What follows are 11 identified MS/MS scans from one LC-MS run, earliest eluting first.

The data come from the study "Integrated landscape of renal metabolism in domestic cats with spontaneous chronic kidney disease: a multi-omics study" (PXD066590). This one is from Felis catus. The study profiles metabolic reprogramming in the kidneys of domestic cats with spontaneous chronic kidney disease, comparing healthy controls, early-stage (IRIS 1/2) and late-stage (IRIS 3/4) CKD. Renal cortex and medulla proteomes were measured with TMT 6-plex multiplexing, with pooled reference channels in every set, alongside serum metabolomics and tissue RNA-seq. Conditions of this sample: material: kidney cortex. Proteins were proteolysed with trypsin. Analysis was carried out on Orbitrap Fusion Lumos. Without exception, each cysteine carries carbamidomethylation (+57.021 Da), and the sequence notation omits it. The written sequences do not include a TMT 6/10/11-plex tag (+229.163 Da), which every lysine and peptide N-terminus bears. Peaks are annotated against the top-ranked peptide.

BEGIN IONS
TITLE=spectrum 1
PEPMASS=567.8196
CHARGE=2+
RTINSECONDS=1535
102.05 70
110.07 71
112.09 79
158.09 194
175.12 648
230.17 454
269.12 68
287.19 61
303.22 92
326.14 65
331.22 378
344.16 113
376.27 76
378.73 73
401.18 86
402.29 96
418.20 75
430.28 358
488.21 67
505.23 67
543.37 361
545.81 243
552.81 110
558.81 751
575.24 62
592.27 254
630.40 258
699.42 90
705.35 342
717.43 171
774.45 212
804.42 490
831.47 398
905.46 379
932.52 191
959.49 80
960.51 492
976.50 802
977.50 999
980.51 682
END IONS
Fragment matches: {"175.12": "y1 +R", "418.20": "y4 +GGE", "505.23": "y5 +S", "592.27": "y6 +S", "705.35": "y7 +L", "804.42": "y8 +V", "331.22": "b1 +T", "430.28": "b2 +V", "543.37": "b3 +L", "630.40": "b4 +S", "717.43": "b5 +S", "774.45": "b6 +G", "831.47": "b7 +G", "960.51": "b8 +E", "158.09": "y1-NH3", "344.16": "y3-NH3", "401.18": "y4-NH3", "488.21": "y5-NH3", "575.24": "y6-NH3", "699.42": "b5-H2O", "303.22": "a1", "402.29": "a2", "932.52": "a8", "558.81": "parent-H2O 2+", "102.05": "imm(E)", "112.09": "imm(R-NH3)", "230.17": "tag ion"}
Matches: {"TVLSSGGER": "high"}
Explained intensity: 65% | Measured neutral mass: 1133.625 Da

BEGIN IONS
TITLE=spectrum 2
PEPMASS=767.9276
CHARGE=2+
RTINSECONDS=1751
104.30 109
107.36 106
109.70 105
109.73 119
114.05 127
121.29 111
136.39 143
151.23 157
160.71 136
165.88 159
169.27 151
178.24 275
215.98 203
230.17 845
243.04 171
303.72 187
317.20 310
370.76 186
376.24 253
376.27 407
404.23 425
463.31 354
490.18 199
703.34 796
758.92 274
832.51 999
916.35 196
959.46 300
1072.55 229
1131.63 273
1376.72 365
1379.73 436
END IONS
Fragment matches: {"376.27": "y1 +K", "463.31": "y2 +S", "317.20": "b1 +S", "404.23": "b2 +S", "1072.55": "b9", "376.24": "a2", "758.92": "parent-H2O 2+", "230.17": "tag ion"}
Matches: {"SSPGQISGESK": "fairly high"}
Explained intensity: 34% | Measured neutral mass: 1533.841 Da

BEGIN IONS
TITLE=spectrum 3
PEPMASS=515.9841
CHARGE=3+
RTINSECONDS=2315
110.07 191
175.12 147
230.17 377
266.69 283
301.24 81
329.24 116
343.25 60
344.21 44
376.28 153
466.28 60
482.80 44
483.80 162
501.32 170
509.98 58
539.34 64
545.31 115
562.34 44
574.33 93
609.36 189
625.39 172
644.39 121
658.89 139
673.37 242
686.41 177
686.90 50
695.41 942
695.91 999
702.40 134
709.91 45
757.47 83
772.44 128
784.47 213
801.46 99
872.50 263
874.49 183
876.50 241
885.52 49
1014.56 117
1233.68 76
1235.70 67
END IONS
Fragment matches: {"175.12": "y1 +R", "266.69": "y2 2+ +K", "501.32": "y6 2+", "609.36": "y8 2+ +SE", "329.24": "b1 +V", "545.31": "b3 +SE", "673.37": "b4 +Q", "772.44": "b5 +V", "885.52": "b6 +L", "1014.56": "b7 +E", "644.39": "y3-NH3", "757.47": "y4-NH3", "301.24": "a1", "509.98": "parent-H2O 3+", "230.17": "tag ion"}
Matches: {"VSEQVLEKR": "high"}
Explained intensity: 33% | Measured neutral mass: 1544.930 Da

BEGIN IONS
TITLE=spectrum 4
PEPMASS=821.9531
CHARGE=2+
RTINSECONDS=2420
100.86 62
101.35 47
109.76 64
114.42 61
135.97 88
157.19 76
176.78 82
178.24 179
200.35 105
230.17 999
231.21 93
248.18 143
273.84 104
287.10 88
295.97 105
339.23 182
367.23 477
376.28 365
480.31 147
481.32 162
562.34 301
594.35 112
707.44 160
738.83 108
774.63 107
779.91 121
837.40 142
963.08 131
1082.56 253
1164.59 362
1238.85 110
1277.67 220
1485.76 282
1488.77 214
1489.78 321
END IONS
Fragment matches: {"376.28": "y1 +K", "562.34": "y3 +GE", "837.40": "y5 +CD", "367.23": "b1 +H", "480.31": "b2 +L", "594.35": "b4 +GG", "707.44": "b5 +L", "339.23": "a1", "230.17": "tag ion"}
Matches: {"HLGGLVCDGEK": "high"}
Explained intensity: 44% | Measured neutral mass: 1641.892 Da

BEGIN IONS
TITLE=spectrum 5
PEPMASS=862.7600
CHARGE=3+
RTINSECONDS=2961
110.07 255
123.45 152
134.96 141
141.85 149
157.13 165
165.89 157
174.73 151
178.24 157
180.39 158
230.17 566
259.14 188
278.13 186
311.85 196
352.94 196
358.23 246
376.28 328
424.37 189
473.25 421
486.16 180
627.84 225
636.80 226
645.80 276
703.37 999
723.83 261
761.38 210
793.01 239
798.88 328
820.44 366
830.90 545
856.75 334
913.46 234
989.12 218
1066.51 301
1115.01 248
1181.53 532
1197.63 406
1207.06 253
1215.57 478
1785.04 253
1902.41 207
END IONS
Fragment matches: {"376.28": "y1 +K", "1197.63": "y9", "703.37": "y11 2+ +HA", "1115.01": "y18 2+", "358.23": "b1 +Q", "473.25": "b2 +D", "820.44": "b5 +FTV", "1066.51": "b7 +MD", "1181.53": "b8 +D", "723.83": "b11 2+ +HAG", "856.75": "parent-H2O 3+", "110.07": "imm(H)", "230.17": "tag ion"}
Matches: {"QDFTVMDDHAGTYGTGERK": "fairly high"}
Explained intensity: 46% | Measured neutral mass: 2585.258 Da

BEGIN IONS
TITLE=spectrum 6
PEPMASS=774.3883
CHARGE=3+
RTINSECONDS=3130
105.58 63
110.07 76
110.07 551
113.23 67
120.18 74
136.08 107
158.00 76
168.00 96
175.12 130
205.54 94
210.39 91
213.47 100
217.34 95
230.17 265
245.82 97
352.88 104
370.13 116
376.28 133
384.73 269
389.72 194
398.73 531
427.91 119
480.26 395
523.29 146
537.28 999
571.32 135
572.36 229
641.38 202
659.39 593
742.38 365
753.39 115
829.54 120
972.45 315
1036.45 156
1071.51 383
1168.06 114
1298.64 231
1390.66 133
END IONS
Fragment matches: {"175.12": "y1 +R", "1036.45": "y9", "572.36": "b4", "659.39": "b5 +S", "398.73": "b6 2+ +H", "480.26": "b7 2+ +Y", "537.28": "b8 2+ +N", "972.45": "y9-CH4SO", "1071.51": "y10-CH4SO", "1298.64": "y12-CH4SO", "641.38": "b5-H2O", "389.72": "b6-H2O 2+", "110.07": "imm(H)", "136.08": "imm(Y)", "230.17": "tag ion"}
Matches: {"GATLSHYNIVNNSNM[+15.9949]IGDR": "fairly high"}
Explained intensity: 65% | Measured neutral mass: 2320.143 Da

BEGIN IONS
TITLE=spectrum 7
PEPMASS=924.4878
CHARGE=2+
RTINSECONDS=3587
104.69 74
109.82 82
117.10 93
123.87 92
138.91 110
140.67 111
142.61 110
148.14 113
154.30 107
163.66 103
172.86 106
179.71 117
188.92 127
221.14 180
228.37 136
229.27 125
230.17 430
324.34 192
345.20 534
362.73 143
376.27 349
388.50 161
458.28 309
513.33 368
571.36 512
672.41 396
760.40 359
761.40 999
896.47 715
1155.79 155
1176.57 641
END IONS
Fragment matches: {"376.27": "y1 +K", "513.33": "y2 +H", "1176.57": "y7", "345.20": "b1 +D", "458.28": "b2 +L", "571.36": "b3 +L", "672.41": "b4 +T", "230.17": "tag ion"}
Matches: {"DLLTPCYNEHK": "high"}
Explained intensity: 44% | Measured neutral mass: 1846.961 Da

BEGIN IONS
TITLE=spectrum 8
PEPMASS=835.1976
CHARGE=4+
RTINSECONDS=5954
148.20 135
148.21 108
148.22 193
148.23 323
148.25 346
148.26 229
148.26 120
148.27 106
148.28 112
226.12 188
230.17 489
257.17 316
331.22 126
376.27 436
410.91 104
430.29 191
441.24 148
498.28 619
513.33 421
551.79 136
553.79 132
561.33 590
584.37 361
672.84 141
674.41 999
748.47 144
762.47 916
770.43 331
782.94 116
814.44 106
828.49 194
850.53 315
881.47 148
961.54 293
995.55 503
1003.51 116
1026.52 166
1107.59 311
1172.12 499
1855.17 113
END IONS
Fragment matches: {"376.27": "y1 +K", "513.33": "y2 +H", "257.17": "y2 2+", "584.37": "y3 +A", "770.43": "y5 +GE", "995.55": "y7 +PQ", "498.28": "y7 2+", "331.22": "b1 +T", "430.29": "b2 +V", "561.33": "b3 +M", "674.41": "b4 +I", "828.49": "b6 +PG", "762.47": "b10 2+", "961.54": "b14 2+", "1107.59": "b16 2+ +YE", "1172.12": "b17 2+ +E", "881.47": "y6-NH3", "441.24": "y6-NH3 2+", "553.79": "y8-H2O 2+", "226.12": "PQ internal", "850.53": "PGPQLK internal", "230.17": "tag ion"}
Matches: {"TVMIPGPQLKPGEDYEEPQGEAHK": "high"}
Explained intensity: 75% | Measured neutral mass: 3336.761 Da

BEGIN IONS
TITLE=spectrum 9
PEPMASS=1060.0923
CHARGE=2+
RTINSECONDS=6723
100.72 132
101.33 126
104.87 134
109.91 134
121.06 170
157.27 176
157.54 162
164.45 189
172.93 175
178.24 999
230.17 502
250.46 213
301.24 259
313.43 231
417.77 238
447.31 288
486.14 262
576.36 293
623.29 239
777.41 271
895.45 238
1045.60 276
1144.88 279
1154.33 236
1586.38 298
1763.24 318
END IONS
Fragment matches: {"447.31": "y2 +AK", "576.36": "y3 +E", "1045.60": "y7", "777.41": "b6", "301.24": "a1", "230.17": "tag ion"}
Matches: {"VGGNYGPTVLVQEEAK": "fairly high"}
Explained intensity: 28% | Measured neutral mass: 2118.170 Da

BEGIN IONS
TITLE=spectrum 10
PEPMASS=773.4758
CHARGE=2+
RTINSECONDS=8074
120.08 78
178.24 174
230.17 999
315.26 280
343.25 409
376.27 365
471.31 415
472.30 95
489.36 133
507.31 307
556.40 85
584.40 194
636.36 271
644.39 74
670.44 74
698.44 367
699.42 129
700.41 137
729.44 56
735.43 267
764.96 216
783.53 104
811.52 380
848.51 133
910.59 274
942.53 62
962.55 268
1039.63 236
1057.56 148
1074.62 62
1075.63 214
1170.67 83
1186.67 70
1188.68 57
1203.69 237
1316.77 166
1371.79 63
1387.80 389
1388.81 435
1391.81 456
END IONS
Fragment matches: {"376.27": "y1 +K", "507.31": "y2 +M", "636.36": "y3 +E", "735.43": "y4 +V", "848.51": "y5 +L", "962.55": "y6 +N", "1075.63": "y7 +L", "1203.69": "y8 +Q", "343.25": "b1 +L", "471.31": "b2 +Q", "584.40": "b3 +L", "698.44": "b4 +N", "811.52": "b5 +L", "910.59": "b6 +V", "1039.63": "b7 +E", "1170.67": "b8 +M", "1186.67": "y8-NH3", "315.26": "a1", "556.40": "a3", "670.44": "a4", "783.53": "a5", "764.96": "parent-NH3 2+", "230.17": "tag ion"}
Matches: {"LQLNLVEMK": "high"}
Explained intensity: 70% | Measured neutral mass: 1544.937 Da

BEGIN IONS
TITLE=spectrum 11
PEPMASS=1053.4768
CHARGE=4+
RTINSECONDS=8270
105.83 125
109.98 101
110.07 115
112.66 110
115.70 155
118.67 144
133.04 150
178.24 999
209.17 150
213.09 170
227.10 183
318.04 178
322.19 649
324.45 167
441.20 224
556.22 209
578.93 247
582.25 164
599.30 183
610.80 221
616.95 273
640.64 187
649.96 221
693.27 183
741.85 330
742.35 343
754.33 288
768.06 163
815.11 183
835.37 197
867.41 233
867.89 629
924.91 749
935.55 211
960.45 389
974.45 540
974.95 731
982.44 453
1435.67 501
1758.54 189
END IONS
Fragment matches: {"322.19": "y2 +FR", "754.33": "y6", "867.41": "y7 +I", "982.44": "y8 +D", "1435.67": "y12", "610.80": "b7 2+", "741.85": "b9 2+ +FD", "867.89": "b11 2+ +HD", "578.93": "b11 3+", "924.91": "b12 2+ +N", "616.95": "b12 3+", "974.45": "b13 2+ +V", "649.96": "b13 3+", "213.09": "PD internal", "227.10": "PE internal", "441.20": "PDID internal", "556.22": "PDIDD internal", "110.07": "imm(H)", "133.04": "imm(C(cam))", "742.35": "b9 2+ isotope", "974.95": "b13 2+ isotope"}
Matches: {"GDACKDDFDHDNVPDIDDICPENIDISETDFR": "fairly high"}
Explained intensity: 64% | Measured neutral mass: 4209.878 Da